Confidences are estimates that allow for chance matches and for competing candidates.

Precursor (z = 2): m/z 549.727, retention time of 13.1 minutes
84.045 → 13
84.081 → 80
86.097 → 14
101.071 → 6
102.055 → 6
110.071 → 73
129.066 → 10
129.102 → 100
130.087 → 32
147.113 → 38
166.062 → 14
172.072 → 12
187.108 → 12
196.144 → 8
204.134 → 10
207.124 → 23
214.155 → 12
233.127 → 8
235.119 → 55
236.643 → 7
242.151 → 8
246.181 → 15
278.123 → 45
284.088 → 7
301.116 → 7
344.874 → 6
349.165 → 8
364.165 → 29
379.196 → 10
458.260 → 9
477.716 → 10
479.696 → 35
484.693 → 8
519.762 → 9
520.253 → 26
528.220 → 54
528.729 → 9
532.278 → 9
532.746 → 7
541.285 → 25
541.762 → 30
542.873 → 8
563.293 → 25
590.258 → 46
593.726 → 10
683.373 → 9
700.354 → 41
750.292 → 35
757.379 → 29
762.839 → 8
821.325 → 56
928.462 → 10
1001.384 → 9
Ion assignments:
129.102	y1-H2O
84.081	immonium K-NH3
110.071	immonium H
821.325	y7
590.258	y5
278.123	b2
147.113	y1
479.696	y8++
750.292	y6
130.087	y1-NH3
364.165	y3
84.045	immonium E-H2O
187.108	y2-NH3
204.134	y2
349.165	b3
102.055	immonium E
Sequences that fit:
1) [Carbamyl]-PHAC[Carbamidomethyl]PEC[Carbamidomethyl]GK (prob. 99%)
Modified residues: carbamylation on the N-terminus, carbamidomethylation on C4 and carbamidomethylation on C7 | Calculated monoisotopic mass: 1097.4382 Da | Explained intensity: 52% | Bond coverage: 7 of 8

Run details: The sample was sourced from Homo sapiens. Sample details: strain: U2OS; treatment: untreated; time: 0 h; extract: His10-SUMO-2 conjugate purification (denaturing). Protein digestion was performed with trypsin. Fragmentation: HCD.